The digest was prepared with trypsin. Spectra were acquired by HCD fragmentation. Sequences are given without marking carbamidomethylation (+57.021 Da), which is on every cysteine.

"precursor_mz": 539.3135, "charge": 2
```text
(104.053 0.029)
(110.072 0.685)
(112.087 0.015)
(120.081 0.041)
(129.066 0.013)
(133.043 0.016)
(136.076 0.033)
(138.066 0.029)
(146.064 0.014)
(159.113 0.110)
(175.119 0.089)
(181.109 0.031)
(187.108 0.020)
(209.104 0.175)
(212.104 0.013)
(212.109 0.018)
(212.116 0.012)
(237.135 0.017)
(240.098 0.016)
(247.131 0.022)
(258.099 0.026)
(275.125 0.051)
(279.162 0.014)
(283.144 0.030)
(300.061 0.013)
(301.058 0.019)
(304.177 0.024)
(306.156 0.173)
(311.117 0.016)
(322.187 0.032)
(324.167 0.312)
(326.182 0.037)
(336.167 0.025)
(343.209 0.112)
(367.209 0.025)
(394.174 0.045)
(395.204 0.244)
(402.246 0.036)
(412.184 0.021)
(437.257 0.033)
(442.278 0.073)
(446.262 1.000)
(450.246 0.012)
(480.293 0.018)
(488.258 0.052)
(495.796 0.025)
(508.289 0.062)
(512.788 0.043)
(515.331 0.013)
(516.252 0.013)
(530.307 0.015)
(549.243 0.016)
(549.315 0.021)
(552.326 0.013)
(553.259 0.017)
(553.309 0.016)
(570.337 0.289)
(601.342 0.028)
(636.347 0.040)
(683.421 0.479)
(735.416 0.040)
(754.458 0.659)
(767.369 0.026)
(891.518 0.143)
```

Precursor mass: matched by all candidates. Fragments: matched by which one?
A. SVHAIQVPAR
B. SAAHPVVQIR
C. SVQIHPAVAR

Option A, SVHAIQVPAR. Ion matches (b and y): 15 for A, 3 for B and 6 for C.

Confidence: very strong
Matched peaks:
m/z 110.072: imm(H)
m/z 112.087: imm(R-NH3)
m/z 159.113: a2
m/z 175.119: y1
m/z 181.109: internal-HA-CO
m/z 187.108: b2
m/z 209.104: internal-HA
m/z 237.135: internal-VH
m/z 306.156: b3-H2O
m/z 322.187: internal-HAI
m/z 324.167: b3
m/z 326.182: y3-NH3
m/z 343.209: y3
m/z 367.209: a4
m/z 395.204: b4
m/z 442.278: y4
m/z 446.262: y8²⁺
m/z 450.246: internal-HAIQ
m/z 480.293: a5
m/z 495.796: y9²⁺
m/z 508.289: b5
m/z 530.307: precursor-H2O²⁺
m/z 553.309: y5-NH3
m/z 570.337: y5
m/z 636.347: b6
m/z 683.421: y6
m/z 735.416: b7
m/z 754.458: y7
m/z 891.518: y8